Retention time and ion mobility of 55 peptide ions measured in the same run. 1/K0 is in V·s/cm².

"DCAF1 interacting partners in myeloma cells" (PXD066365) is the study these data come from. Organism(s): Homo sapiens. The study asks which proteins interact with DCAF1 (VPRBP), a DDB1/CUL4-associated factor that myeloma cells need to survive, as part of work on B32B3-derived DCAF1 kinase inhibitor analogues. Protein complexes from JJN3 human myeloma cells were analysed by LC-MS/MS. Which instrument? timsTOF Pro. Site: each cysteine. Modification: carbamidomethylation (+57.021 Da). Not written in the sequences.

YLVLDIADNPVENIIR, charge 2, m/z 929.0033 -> 1/K0 1.119, RT 108.5 min
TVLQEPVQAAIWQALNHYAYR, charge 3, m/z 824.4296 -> 1/K0 1.069, RT 107.6 min
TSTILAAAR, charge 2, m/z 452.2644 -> 1/K0 0.772, RT 41.7 min
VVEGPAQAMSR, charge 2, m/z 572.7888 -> 1/K0 0.860, RT 41.6 min
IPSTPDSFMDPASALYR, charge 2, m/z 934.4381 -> 1/K0 1.102, RT 95.6 min
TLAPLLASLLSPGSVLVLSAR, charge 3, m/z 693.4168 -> 1/K0 0.983, RT 118.7 min
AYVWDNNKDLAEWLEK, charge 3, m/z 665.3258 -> 1/K0 0.849, RT 95.8 min
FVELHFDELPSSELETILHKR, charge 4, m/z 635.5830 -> 1/K0 0.872, RT 99.4 min
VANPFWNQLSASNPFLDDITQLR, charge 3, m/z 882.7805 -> 1/K0 0.983, RT 114.6 min
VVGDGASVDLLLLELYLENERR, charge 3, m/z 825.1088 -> 1/K0 1.046, RT 110.7 min
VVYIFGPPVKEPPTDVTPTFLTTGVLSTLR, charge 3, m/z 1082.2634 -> 1/K0 1.072, RT 110.8 min
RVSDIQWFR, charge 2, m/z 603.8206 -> 1/K0 0.897, RT 64.3 min
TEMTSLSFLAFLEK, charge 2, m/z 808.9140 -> 1/K0 1.051, RT 110.9 min
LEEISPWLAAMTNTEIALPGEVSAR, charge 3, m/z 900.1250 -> 1/K0 1.097, RT 112.1 min
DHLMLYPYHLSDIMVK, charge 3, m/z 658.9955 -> 1/K0 0.908, RT 92.9 min
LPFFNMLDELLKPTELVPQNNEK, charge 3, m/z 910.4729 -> 1/K0 0.984, RT 115.7 min
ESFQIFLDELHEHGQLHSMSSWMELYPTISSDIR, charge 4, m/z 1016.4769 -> 1/K0 1.056, RT 109.6 min
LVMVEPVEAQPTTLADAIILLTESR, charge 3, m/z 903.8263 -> 1/K0 1.107, RT 118.2 min
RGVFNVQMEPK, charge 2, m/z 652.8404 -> 1/K0 0.919, RT 53.1 min
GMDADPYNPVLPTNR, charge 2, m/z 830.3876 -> 1/K0 1.028, RT 72.4 min
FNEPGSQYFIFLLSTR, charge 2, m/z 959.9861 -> 1/K0 1.154, RT 109.6 min
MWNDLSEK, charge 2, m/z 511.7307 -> 1/K0 0.837, RT 50.8 min
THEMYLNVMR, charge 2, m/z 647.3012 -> 1/K0 0.938, RT 56.1 min
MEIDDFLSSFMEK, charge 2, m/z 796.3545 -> 1/K0 1.034, RT 111.3 min
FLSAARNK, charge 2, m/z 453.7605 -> 1/K0 0.809, RT 41.8 min
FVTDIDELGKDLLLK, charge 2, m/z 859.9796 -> 1/K0 1.147, RT 101.5 min
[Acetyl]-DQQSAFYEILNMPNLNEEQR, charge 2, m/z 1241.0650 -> 1/K0 1.249, RT 105.9 min
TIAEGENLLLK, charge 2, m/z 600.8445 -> 1/K0 0.914, RT 70.6 min
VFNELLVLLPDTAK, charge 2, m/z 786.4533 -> 1/K0 1.050, RT 107.0 min
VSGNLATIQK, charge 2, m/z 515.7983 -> 1/K0 0.824, RT 40.0 min
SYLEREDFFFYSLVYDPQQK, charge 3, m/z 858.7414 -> 1/K0 0.955, RT 106.9 min
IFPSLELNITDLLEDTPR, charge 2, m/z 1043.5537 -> 1/K0 1.243, RT 114.7 min
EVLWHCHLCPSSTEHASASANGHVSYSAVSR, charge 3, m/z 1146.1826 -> 1/K0 1.035, RT 70.1 min
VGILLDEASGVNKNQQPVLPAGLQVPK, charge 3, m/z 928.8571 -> 1/K0 0.990, RT 94.5 min
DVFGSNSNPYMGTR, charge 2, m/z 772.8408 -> 1/K0 0.991, RT 68.5 min
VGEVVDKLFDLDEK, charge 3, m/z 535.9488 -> 1/K0 0.771, RT 89.8 min
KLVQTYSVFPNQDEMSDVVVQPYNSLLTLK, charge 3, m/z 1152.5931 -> 1/K0 1.120, RT 106.8 min
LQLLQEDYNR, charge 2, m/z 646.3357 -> 1/K0 0.926, RT 65.3 min
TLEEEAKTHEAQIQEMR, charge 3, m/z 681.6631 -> 1/K0 0.889, RT 60.3 min
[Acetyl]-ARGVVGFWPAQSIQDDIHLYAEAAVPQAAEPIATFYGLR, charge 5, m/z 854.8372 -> 1/K0 1.045, RT 109.2 min
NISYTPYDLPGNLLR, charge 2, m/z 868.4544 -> 1/K0 1.091, RT 97.0 min
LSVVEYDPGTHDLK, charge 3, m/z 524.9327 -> 1/K0 0.810, RT 63.5 min
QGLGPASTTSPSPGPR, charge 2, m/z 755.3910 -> 1/K0 0.997, RT 44.7 min
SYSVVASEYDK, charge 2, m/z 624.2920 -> 1/K0 0.894, RT 50.3 min
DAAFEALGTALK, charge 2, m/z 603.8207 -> 1/K0 0.894, RT 85.9 min
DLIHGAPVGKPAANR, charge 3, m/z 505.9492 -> 1/K0 0.808, RT 42.9 min
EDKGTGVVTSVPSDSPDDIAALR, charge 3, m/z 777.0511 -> 1/K0 0.885, RT 76.8 min
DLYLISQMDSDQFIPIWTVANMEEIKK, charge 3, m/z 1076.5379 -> 1/K0 1.048, RT 114.5 min
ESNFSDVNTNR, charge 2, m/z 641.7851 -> 1/K0 0.898, RT 37.7 min
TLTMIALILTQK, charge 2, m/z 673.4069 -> 1/K0 1.004, RT 106.0 min
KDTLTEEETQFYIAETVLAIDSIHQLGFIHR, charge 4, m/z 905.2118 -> 1/K0 1.086, RT 114.7 min
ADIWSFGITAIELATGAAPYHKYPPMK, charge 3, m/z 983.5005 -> 1/K0 1.127, RT 113.2 min
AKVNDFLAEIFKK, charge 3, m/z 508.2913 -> 1/K0 0.778, RT 91.3 min
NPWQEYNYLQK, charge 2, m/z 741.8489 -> 1/K0 0.967, RT 75.5 min
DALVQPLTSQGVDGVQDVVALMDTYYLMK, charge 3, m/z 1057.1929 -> 1/K0 1.223, RT 118.8 min